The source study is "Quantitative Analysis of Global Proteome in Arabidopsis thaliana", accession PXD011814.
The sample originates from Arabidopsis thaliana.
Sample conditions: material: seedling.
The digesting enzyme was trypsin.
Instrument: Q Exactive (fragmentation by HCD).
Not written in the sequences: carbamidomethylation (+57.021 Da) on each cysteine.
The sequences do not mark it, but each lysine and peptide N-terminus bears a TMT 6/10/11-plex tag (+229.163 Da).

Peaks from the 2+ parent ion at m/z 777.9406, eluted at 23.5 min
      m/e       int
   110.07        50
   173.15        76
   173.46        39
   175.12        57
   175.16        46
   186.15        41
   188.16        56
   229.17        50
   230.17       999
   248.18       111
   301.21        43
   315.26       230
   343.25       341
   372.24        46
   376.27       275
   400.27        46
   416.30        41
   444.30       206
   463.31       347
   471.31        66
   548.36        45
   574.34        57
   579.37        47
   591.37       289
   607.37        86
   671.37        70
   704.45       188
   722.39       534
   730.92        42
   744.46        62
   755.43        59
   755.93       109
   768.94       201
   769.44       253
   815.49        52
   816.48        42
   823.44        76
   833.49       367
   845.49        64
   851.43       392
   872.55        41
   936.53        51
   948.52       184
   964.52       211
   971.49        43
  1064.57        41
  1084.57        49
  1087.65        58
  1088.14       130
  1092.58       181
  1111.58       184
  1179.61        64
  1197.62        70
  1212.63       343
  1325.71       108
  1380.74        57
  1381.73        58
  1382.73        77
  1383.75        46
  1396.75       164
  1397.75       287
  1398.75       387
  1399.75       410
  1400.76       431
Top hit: LTYDEIQSK
Conf.: 99%
Mods: only the fixed ones
Molecular formula: C64[13C]8H117N13[15N]2O22
Theoretical neutral mass: 1553.8707 Da
Precursor error: -2.6 ppm
Share of listed intensity explained: 62%
Cleavages seen: 8 of 8
Residues whose order the peaks leave open: none
Labelled peaks:
230.17 intact tag
315.26 a(1)+
343.25 b(1)+
376.27 y(1)+
416.30 a(2)+
444.30 b(2)+
463.31 y(2)+
574.34 y(3)-NH3+
579.37 a(3)+
591.37 y(3)+
607.37 b(3)+
704.45 y(4)+
722.39 b(4)+
768.94 parent-H2O++
769.44 parent-H2O++ 13C
833.49 y(5)+
851.43 b(5)+
936.53 a(6)+
948.52 y(6)+
964.52 b(6)+
1064.57 a(7)+
1092.58 b(7)+
1111.58 y(7)+
1179.61 b(8)+
1212.63 y(8)+